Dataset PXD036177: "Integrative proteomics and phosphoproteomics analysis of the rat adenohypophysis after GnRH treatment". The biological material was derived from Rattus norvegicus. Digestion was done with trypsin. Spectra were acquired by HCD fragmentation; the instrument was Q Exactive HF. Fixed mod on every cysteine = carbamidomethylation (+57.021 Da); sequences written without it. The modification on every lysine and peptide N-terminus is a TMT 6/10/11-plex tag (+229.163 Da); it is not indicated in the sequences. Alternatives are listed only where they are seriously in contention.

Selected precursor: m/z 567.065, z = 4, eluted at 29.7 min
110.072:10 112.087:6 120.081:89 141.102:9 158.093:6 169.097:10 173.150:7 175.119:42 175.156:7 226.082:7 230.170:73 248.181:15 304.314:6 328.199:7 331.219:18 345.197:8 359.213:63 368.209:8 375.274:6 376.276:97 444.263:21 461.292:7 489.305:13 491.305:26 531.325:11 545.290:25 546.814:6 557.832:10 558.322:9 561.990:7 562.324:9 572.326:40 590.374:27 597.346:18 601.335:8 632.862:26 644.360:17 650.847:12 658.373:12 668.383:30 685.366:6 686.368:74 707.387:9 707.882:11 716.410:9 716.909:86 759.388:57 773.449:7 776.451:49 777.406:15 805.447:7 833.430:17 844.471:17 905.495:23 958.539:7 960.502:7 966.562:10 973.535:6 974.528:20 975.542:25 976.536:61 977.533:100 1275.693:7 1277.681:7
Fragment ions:
376.276,y(1)
491.305,y(2)
489.305,y(4)++
546.814,y(5)++
597.346,y(6)++
632.862,y(7)++
668.383,y(8)++
716.909,y(9)++
345.197,b(1)
444.263,b(2)
572.326,b(3)
686.368,b(4)
833.430,b(5)
658.373,a(4)
805.447,a(5)
120.081,F immonium
230.170,tag ion
Peptide matches: {"DVQNFPAATDEKDK": 0.99}
Modifications: only the fixed ones | Elemental formula: C91[13C]12H164N21[15N]3O32 | Monoisotopic mass: 2264.2257 Da | Matched intensity: 44% | Backbone bonds with an ion: 12 of 13 | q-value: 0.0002 | From protein: Protein diaphanous homolog 1 (Diaph1, F1M775) | Stretches of unproven order: E11-K12